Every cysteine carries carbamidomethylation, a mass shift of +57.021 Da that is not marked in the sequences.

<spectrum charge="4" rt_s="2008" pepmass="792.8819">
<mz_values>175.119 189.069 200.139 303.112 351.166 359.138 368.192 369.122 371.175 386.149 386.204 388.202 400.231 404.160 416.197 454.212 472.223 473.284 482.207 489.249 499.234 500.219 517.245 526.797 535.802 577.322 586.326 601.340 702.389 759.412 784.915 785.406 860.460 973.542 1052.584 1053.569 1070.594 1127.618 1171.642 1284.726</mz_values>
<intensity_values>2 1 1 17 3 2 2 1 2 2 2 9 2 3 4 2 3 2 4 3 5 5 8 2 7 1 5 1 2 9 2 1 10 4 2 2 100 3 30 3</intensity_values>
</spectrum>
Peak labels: y1 at 175.119 | y5 at 586.326
Putative peptide: HFDGSEDNSLAATLSEKPSQTHMVVPSQR (weak)

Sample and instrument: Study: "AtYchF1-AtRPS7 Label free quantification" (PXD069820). The sample originates from Arabidopsis thaliana. Sample conditions: material: whole seedlings; time: 11 days old. Proteins were digested with trypsin. Spectra from Orbitrap Fusion Lumos, fragmentation method HCD.